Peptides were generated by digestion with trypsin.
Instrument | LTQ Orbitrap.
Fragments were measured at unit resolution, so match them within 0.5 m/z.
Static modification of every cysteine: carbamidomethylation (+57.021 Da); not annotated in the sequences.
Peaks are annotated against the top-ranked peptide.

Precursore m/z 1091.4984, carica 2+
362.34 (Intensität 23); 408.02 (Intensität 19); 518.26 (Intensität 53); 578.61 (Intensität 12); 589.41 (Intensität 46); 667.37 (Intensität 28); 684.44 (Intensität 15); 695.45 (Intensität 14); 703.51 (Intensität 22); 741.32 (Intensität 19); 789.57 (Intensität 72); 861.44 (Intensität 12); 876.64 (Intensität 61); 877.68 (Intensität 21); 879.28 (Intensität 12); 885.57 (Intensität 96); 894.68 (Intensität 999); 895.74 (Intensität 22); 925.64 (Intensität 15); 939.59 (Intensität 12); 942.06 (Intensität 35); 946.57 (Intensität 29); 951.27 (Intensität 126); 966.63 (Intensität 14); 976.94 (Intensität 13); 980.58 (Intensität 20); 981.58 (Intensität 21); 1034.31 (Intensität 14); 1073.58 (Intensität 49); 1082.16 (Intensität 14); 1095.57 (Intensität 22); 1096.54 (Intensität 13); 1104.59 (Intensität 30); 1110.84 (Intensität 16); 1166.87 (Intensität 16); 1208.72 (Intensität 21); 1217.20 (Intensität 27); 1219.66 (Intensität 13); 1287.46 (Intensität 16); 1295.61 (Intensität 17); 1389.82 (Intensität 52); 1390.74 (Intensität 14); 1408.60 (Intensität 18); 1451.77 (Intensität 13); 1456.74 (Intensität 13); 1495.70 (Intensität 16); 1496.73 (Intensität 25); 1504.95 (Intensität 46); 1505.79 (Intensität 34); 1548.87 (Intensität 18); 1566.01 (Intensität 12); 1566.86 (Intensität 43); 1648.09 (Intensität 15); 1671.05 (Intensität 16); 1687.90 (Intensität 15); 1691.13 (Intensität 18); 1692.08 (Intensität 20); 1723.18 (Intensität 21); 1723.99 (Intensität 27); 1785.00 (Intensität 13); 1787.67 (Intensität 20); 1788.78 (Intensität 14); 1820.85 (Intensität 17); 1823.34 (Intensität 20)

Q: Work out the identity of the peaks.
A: y4 at 362.34, y6 at 518.26, y7 at 589.41, y9 at 789.57, y10 at 876.64, y12 at 1104.59, y15 at 1389.82, y16 at 1504.95, y19++ at 894.68, y20++ at 951.27, y19-H2O++ at 885.57, y20-H2O++ at 942.06, b8-H3PO4 at 695.45, b11-H3PO4 at 980.58, b12-H3PO4 at 1095.57, b13-H3PO4 at 1208.72, b14-H3PO4 at 1295.61, b16-H3PO4 at 1495.70, b17-H3PO4 at 1566.86, y10 M+1 at 877.68, b12-H3PO4 M+1 at 1096.54, y15 M+1 at 1390.74, y16 M+1 at 1505.79

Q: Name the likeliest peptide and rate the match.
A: GGS(ph)LPGEDGLDDLSSLAGVTGGK
Est. probability: 99%
Also possible: none

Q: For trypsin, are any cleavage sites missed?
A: No missed sites.

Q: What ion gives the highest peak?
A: That peak, m/z 894.68, is y19++: the last 19 residues (PGEDGLDDLSSLAGVTGGK), charge 2+.

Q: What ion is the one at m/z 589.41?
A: Assignment for m/z 589.41: y7, i.e. the last 7 residues (AGVTGGK), charge 1+.

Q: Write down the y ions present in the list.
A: y4, y6, y7, y9, y10, y12, y15, y16, y19 and y20.